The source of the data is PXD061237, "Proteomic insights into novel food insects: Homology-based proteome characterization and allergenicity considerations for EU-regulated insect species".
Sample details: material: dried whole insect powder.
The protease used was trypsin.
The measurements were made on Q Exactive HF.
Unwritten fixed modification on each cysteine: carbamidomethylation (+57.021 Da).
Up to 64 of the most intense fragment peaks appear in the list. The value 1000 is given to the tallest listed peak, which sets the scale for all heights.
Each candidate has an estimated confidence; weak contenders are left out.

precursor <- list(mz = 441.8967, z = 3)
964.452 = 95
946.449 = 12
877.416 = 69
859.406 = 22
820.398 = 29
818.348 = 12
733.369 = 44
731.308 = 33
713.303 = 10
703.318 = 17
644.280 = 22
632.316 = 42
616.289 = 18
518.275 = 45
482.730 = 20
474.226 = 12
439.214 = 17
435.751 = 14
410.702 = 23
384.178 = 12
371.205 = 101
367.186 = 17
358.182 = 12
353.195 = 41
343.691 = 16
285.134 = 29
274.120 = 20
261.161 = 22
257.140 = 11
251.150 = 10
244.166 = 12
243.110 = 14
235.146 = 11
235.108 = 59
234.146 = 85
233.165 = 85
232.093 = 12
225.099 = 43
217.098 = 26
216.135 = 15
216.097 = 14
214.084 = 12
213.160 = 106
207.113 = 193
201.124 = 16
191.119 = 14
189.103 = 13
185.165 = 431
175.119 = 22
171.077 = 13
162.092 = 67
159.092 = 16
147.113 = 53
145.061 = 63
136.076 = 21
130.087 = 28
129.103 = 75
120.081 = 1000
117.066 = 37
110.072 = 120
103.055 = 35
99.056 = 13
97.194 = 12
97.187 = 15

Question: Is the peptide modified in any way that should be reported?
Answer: No modifications to list.

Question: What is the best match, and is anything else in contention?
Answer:
1. VLFSGSTNFHSK, probability 0.99

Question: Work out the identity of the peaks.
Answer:
ion	m/z
y1	147.113
y2	234.146
y3	371.205
y4	518.275
y5	632.316
y6	733.369
y6²⁺	367.186
y7	820.398
y7²⁺	410.702
y8	877.416
y8²⁺	439.214
y9	964.452
y9²⁺	482.730
b2	213.160
y1-H2O	129.103
y1-NH3	130.087
y2-H2O	216.135
y3-H2O	353.195
y6-H2O²⁺	358.182
y8-H2O	859.406
y9-H2O	946.449
a2	185.165
int SG-CO	117.066
int SG	145.061
int FS-CO	207.113
int SGS-H2O	214.084
int TN	216.097
int FS-H2O	217.098
int HS	225.099
int SGS	232.093
int LF-CO	233.165
int FS	235.108
int FH-CO	257.140
int LF	261.161
int FH	285.134
immonium H	110.072
immonium F	120.081

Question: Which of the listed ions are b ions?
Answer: b2.